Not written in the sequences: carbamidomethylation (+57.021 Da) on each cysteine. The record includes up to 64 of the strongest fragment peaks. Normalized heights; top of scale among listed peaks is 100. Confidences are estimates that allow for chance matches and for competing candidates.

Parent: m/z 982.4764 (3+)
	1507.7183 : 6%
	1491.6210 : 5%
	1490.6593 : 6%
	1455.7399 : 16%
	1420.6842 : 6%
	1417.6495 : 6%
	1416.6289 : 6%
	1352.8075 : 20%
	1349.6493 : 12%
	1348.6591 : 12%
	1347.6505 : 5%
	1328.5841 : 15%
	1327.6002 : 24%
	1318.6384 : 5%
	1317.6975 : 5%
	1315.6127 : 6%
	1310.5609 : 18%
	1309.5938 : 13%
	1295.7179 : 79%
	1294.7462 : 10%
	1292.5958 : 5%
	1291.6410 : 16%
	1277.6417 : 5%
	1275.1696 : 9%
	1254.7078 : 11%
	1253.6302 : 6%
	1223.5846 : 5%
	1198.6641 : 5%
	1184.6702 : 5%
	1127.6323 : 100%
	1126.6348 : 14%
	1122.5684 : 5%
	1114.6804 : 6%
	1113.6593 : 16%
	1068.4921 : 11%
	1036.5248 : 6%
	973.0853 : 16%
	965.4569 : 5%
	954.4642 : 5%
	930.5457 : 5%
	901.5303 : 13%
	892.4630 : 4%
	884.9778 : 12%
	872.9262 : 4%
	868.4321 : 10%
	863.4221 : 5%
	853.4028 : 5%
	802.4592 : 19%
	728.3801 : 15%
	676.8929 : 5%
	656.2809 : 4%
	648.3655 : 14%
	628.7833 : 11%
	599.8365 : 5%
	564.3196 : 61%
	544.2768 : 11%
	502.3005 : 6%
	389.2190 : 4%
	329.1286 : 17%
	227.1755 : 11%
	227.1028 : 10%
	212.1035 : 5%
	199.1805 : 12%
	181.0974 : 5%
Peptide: LLEGDGGPNTGGMGAYCPAPQ[+0.9840]VSNDLLLK (90%)
Calculated monoisotopic mass: 2944.3947 Da | Mass error: +4.3 ppm | From protein: Trifunctional purine biosynthetic protein adenosine-3 (GART, P22102) | Organism: Homo sapiens | Precursor neutral mass: 2944.407 Da
Peak assignments: 199.18 is a_2, 212.10 is internal PN, 227.10 is internal PQ[+0.9840], 227.18 is b_2, 329.13 is internal CPA, 564.32 is y_10++, 599.84 is y_11++, 648.37 is y_12++, 728.38 is y_13++, 802.46 is y_7, 853.40 is b_9, 901.53 is y_8, 954.46 is b_10, 1068.49 is b_12, 1127.63 is y_10, 1198.66 is y_11, 1295.72 is y_12, 1309.59 is b_15-H2O, 1310.56 is b_15-NH3, 1327.60 is b_15, 1455.74 is y_13, 1490.66 is b_16

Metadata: Sample origin: Homo sapiens. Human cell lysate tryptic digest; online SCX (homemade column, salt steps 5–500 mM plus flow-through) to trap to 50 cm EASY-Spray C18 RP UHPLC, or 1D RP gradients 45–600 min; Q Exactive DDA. For digestion, trypsin was used. Precursors were fragmented using HCD.